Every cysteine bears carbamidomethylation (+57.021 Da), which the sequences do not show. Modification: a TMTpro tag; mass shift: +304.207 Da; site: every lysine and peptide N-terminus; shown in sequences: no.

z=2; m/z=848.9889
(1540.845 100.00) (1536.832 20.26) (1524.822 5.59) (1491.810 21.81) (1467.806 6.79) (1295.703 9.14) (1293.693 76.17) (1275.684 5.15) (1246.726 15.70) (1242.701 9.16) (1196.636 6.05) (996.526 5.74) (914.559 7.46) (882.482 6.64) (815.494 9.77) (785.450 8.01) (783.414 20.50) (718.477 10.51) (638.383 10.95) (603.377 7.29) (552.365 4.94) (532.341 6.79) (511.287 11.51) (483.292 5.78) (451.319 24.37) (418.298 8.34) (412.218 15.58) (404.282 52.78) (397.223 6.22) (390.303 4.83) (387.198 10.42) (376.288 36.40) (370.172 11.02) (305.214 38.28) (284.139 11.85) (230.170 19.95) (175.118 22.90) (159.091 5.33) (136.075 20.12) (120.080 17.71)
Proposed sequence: VPSLNVPWLPDR
Estimated confidence: 0.99
PTMs: only the fixed ones | Theoretical neutral mass: 1695.9633 Da | Explained intensity: 50% | Backbone bonds with an ion: 7 of 11 | From protein: Ribonuclease P protein subunit p38 (Rpp38, Q80UU2) | Neutral mass: 1695.963 Da | Order not fixed by the main ion series: S3-L4, P7-L9, P10-D11
Marked peaks: 159.091 -> immonium W | 175.118 -> y1 | 305.214 -> whole tag | 370.172 -> y3-17 | 376.288 -> a1 | 387.198 -> y3 | 397.223 -> internal PWL | 404.282 -> b1 | 412.218 -> internal PSLN | 511.287 -> internal PSLNV | 783.414 -> y6 | 815.494 -> b5 | 882.482 -> y7 | 914.559 -> b6 | 996.526 -> y8 | 1196.636 -> y10 | 1275.684 -> y11-18 | 1293.693 -> y11

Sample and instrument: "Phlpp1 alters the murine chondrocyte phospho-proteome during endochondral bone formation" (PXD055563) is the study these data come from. The sample analysed here came from Mus musculus. Sample conditions: material: chondrocytes; extract: total protein (unenriched); fraction: 04. Peptides were produced with trypsin as the protease. What were the spectra measured on? Orbitrap Fusion Lumos.